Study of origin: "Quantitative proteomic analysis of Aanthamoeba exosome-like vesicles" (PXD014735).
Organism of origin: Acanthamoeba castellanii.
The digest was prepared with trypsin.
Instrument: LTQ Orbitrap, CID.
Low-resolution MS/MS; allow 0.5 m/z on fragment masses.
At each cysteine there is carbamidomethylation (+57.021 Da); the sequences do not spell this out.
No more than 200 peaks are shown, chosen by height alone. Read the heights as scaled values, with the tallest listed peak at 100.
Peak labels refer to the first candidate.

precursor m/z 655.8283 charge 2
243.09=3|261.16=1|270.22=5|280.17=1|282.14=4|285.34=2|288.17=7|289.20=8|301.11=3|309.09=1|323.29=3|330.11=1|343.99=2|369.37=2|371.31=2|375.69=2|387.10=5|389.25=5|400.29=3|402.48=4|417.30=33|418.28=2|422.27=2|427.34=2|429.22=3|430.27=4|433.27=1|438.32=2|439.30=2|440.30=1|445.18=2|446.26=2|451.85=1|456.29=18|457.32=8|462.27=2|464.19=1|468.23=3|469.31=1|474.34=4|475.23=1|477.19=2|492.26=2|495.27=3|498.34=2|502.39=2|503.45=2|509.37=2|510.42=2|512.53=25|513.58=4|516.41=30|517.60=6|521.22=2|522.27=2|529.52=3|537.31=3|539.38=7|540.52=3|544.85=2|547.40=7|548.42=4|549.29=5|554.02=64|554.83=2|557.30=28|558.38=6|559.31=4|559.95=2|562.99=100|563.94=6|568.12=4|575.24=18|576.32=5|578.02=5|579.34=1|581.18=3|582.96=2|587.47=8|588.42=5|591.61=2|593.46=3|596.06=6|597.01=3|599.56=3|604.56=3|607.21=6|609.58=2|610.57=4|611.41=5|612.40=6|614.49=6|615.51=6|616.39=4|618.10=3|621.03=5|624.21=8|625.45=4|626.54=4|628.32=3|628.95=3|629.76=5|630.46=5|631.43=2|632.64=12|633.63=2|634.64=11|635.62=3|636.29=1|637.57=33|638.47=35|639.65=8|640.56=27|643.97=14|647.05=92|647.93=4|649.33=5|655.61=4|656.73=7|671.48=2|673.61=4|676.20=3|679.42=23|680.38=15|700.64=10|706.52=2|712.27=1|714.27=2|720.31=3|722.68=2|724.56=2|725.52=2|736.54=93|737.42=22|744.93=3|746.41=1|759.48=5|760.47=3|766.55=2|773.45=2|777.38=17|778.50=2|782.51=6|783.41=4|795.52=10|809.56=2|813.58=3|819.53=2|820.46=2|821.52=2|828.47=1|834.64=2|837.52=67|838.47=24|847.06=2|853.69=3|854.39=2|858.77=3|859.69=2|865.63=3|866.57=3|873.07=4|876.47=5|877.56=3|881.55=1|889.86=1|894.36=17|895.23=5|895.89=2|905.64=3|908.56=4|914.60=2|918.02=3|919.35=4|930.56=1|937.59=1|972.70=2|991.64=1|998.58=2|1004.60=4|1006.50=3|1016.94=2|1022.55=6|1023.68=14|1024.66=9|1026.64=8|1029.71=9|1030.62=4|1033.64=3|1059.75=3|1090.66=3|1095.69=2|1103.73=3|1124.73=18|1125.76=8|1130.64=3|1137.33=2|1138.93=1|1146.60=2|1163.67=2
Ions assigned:
m/z 289.20: y2
m/z 417.30: y3
m/z 516.41: y4
m/z 679.42: y5
m/z 736.54: y6
m/z 837.52: y7
m/z 1023.68: y8
m/z 512.53: y8 2+
m/z 1124.73: y9
m/z 562.99: y9 2+
m/z 288.17: b3
m/z 474.34: b4
m/z 575.24: b5
m/z 632.64: b6
m/z 795.52: b7
m/z 894.36: b8
m/z 1022.55: b9
m/z 819.53: y7-H2O
m/z 554.02: y9-H2O 2+
m/z 270.22: b3-H2O
m/z 456.29: b4-H2O
m/z 557.30: b5-H2O
m/z 614.49: b6-H2O
m/z 777.38: b7-H2O
m/z 1004.60: b9-H2O
m/z 647.05: prec-H2O 2+
m/z 418.28: y3 iso1
m/z 475.23: b4 iso1
m/z 517.60: y4 iso1
m/z 558.38: b5-H2O iso1
m/z 576.32: b5 iso1
m/z 633.63: b6 iso1
m/z 737.42: y6 iso1
m/z 778.50: b7-H2O iso1
m/z 838.47: y7 iso1
m/z 895.23: b8 iso1
m/z 1024.66: y8 iso1
m/z 1125.76: y9 iso1
Top candidate: SVTWTGYVQNR (confidence 0.99)
Mods: none | Molecular formula: C58H87N17O18 | Calculated mass: 1309.6415 Da | Mass error: +0.4 ppm | Share of listed intensity explained: 57% | Cleavages seen: 8 of 10 | Neutral mass: 1309.642 Da | Stretches of unproven order: S1-V2, N10-R11